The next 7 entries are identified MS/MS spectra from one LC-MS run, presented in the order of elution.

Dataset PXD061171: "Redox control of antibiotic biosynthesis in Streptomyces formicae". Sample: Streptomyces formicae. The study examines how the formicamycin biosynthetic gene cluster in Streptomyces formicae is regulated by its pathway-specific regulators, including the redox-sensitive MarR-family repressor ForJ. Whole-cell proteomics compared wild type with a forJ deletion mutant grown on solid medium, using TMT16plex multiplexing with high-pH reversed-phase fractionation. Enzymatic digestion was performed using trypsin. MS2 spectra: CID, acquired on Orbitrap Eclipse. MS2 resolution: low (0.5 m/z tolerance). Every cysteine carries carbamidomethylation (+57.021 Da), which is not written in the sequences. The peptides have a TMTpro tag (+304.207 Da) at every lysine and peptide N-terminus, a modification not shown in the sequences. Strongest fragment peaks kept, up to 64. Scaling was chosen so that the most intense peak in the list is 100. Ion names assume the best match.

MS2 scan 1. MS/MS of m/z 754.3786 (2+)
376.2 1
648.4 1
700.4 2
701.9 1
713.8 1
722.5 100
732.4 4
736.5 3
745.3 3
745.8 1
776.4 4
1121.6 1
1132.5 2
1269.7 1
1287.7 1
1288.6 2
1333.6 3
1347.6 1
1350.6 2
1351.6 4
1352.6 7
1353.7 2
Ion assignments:
y6 732.4
y10 1132.5
b1 +A 376.2
b4 +SGQ 648.4
b5 +Q 776.4
b8 +PM[+15.9949]T 1121.6
b10 +PD 1333.6
precursor-H2O²⁺ 745.3
Candidate sequences:
- ASGQQPM[+15.9949]TPDR (0.90)

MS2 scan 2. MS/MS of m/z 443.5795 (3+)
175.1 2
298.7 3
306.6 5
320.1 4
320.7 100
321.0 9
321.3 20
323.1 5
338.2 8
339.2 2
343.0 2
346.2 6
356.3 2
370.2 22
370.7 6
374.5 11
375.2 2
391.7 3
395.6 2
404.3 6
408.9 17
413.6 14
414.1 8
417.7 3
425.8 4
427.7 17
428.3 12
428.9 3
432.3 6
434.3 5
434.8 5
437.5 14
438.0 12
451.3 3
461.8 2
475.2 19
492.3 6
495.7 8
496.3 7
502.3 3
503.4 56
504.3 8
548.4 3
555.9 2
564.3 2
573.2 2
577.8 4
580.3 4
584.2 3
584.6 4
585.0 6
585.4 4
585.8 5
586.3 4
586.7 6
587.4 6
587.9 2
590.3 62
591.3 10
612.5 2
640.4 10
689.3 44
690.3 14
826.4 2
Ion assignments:
y1 +R 175.1
y3 +GN 346.2
y4 +E 475.2
y5 +D 590.3
y6 +V 689.3
y7 +H 826.4
y7²⁺ 413.6
b1 +V 404.3
b2 +V 503.4
b3 +H 640.4
b3²⁺ 320.7
b4²⁺ +V 370.2
b5²⁺ +D 427.7
b6²⁺ +E 492.3
b8²⁺ +GN 577.8
precursor-H2O³⁺ 437.5
b2 13C 504.3
y5 13C 591.3
y6 13C 690.3
Candidate sequences:
- VVHVDEGNR (0.99)

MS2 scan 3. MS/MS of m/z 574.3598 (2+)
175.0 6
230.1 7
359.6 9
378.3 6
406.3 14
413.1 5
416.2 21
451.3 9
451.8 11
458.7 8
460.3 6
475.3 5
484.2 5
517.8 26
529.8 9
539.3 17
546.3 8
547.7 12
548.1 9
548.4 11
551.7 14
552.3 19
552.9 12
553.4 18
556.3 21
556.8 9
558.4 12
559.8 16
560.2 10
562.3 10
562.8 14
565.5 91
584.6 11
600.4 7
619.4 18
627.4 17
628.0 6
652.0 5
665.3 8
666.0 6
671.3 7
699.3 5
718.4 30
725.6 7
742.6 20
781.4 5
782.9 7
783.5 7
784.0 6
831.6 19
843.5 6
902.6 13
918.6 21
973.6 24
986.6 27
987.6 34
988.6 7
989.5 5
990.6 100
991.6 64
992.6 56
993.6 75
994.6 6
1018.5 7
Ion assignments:
y1 +R 175.0
y6 600.4
y7 +A 671.3
y8 +A 742.6
b1 +T 406.3
b4 +AAA 619.4
b5 +V 718.4
b6 +L 831.6
b7 +A 902.6
b8 +A 973.6
b2-NH3 460.3
a1 378.3
precursor-H2O²⁺ 565.5
Candidate sequences:
- TAAAVLAAR (0.99)

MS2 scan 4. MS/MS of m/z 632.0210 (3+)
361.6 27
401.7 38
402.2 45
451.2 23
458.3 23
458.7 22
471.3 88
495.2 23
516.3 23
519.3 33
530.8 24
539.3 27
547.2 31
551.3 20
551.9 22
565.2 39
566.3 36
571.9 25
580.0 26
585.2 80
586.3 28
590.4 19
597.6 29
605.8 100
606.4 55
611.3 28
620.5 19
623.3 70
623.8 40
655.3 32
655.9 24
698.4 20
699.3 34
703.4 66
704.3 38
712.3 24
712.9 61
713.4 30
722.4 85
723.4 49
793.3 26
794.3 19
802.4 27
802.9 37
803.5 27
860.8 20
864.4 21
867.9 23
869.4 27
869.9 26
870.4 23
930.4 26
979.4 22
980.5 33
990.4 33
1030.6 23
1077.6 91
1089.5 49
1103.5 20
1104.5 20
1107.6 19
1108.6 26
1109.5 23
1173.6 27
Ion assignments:
y5 471.3
y6 +N 585.2
y7 +H 722.4
y7²⁺ 361.6
y8 +A 793.3
y9 +A 864.4
y10 +D 979.4
y11²⁺ +L 547.2
b3 +SPT 590.4
b5 +IV 802.4
b7 +LD 1030.6
b8²⁺ +A 551.3
b10²⁺ +AH 655.3
b11²⁺ +N 712.9
b15²⁺ 860.8
y12-H2O 1173.6
b4 or y14²⁺ 703.4
y6 13C 586.3
y7 13C 723.4
Candidate sequences:
- SPTIVLDAAHNPAGAR (0.99)

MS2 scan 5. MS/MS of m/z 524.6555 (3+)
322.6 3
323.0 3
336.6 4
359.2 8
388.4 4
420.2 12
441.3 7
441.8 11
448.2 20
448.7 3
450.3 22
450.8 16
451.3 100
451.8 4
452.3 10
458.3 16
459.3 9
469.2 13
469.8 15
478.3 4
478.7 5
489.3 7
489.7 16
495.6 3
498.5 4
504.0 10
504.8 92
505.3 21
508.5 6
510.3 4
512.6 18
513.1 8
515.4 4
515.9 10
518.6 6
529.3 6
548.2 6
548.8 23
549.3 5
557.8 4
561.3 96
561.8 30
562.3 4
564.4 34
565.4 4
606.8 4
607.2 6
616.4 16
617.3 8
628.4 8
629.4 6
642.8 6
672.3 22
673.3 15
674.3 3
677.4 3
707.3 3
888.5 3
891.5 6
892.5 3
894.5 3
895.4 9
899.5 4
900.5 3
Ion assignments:
y1 +K 451.3
y2 +L 564.4
y6²⁺ 489.7
b6 895.4
b6²⁺ 448.2
b7²⁺ +L 504.8
b8²⁺ +L 561.3
y2 13C 565.4
Candidate sequences:
- STTTAELLK (0.90)

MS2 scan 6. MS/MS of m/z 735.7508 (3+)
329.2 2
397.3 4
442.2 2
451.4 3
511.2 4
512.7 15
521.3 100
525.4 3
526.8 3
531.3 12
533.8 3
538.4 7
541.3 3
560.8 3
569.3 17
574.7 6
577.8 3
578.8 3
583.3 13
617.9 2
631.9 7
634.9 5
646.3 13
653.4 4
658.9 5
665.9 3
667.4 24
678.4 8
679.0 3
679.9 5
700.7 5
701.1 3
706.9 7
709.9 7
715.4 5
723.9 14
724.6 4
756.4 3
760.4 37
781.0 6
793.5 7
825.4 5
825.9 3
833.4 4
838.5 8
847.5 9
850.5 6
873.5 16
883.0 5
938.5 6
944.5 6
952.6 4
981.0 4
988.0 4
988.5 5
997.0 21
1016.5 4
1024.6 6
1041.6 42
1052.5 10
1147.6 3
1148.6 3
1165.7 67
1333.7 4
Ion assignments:
y1 +K 451.4
y2 +S 538.4
y5 +PSA 793.5
y6 +G 850.5
y8²⁺ +QA 525.4
y11²⁺ +PIV 679.9
b6 847.5
b7 +P 944.5
b9²⁺ +IV 578.8
b12²⁺ +QAG 706.9
y2-NH3 521.3
y6-NH3 833.4
Candidate sequences:
- GDGDVVPIVQAGPSASK (0.99)

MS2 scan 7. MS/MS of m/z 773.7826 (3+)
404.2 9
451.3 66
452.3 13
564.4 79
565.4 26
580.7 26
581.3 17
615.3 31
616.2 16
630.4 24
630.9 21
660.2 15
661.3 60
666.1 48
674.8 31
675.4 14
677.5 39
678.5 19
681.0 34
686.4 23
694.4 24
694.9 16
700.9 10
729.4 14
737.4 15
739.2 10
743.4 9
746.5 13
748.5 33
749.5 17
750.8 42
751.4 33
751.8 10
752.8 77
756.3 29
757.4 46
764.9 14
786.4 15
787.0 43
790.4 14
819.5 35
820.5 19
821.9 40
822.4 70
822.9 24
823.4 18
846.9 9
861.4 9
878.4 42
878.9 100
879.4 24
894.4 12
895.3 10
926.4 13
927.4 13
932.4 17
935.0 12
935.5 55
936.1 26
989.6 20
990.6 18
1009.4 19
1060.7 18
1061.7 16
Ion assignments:
y1 +K 451.3
y2 +I 564.4
y3 +L 677.5
y4 +A 748.5
y5 +A 819.5
y7 +GL 989.6
y8 +A 1060.7
b7 926.4
b10²⁺ +PHV 630.4
b11²⁺ +A 666.1
b12²⁺ +G 694.4
b13²⁺ +L 750.8
b14²⁺ +A 786.4
b15²⁺ +A 822.4
b16²⁺ +L 878.9
b17²⁺ +I 935.5
b9²⁺ or y9²⁺ 580.7
y1 13C 452.3
y2 13C 565.4
y3 13C 678.5
y4 13C 749.5
y5 13C 820.5
Candidate sequences:
- AGTSM[+15.9949]ASPHVAGLAALIK (0.99)